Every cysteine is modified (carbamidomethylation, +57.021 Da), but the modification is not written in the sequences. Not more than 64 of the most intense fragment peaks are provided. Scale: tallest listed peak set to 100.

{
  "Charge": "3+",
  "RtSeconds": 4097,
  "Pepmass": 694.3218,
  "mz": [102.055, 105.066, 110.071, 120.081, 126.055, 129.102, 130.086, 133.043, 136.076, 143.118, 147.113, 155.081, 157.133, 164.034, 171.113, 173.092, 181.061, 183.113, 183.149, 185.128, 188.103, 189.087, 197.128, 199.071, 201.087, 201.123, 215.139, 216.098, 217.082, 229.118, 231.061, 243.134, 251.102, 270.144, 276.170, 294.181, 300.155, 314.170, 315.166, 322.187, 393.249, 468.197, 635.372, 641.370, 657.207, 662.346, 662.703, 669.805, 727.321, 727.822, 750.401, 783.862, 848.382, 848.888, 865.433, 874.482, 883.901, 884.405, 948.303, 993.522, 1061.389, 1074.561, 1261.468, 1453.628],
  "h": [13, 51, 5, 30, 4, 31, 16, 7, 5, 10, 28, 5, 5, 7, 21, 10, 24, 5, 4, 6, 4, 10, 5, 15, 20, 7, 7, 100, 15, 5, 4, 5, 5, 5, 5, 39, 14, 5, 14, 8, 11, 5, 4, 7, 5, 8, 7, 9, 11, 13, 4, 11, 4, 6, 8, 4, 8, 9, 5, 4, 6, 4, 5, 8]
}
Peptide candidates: {"SQVAELN[+0.9840]DDDKDDEIVFK": "99%"}
Modified residues: deamidation on N7; Mass error: -2.3 ppm; Protein: MKI67 FHA domain-interacting nucleolar phosphoprotein (NIFK, Q9BYG3); Position in protein: 247-264; Taxon: Homo sapiens; Neutral mass: 2079.944 Da; Stretches of unproven order: S1-Q2, E14-I15
Labelled peaks: 102.055 is E immonium, 120.081 is F immonium, 129.102 is y_1-H2O, 130.086 is y_1-NH3, 143.118 is internal VA-CO, 147.113 is y_1, 171.113 is internal VA, 173.092 is internal AE-CO, 188.103 is a_2, 197.128 is y_3++, 199.071 is b_2-NH3, 201.087 is internal AE, 201.123 is internal LN[+0.9840]-CO, 215.139 is internal EL-CO, 216.098 is b_2, 229.118 is internal LN[+0.9840], 231.061 is internal N[+0.9840]D, 243.134 is internal EL, 276.170 is y_2-H2O, 294.181 is y_2, 300.155 is internal VAE, 314.170 is internal AEL, 315.166 is b_3, 393.249 is y_3, 635.372 is y_5, 669.805 is y_11++, 727.321 is y_12++, 727.822 is y_12++ 13C, 750.401 is y_6, 783.862 is y_13++, 848.382 is y_14++, 848.888 is y_14++ 13C, 865.433 is y_7, 883.901 is y_15++, 884.405 is y_15++ 13C, 993.522 is y_8, 1453.628 is y_12

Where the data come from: Source species: Homo sapiens. Experimental condition: material: T lymphocyte nuclei; extract: TiO2 phosphopeptide enrichment; silac mix: resting vs IL-2 stimulated 5 min. Proteins were subjected to digestion with trypsin. Precursor fragmentation: HCD.